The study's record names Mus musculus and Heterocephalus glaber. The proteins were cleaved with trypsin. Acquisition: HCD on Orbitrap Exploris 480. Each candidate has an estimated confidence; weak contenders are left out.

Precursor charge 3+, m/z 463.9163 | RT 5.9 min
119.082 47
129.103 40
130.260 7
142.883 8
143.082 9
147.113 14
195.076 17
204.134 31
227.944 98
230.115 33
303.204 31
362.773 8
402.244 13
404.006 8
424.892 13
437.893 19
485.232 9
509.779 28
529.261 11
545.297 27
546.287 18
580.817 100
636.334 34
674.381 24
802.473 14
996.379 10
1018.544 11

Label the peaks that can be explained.
y(1) (147.11), y(2) (204.13), y(3) (303.20), y(5) (546.29), y(6) (674.38), y(7) (802.47), y(9) (1018.54), y(9)^2 (509.78), y(10)^2 (545.30), y(11)^2 (580.82), b(2) (230.12), y(1)-18 (129.10), y(5)-17 (529.26), y(12)-17^2 (636.33), int(AA) (143.08)

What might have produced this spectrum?
1) TQAASEKKQDVGK [99%]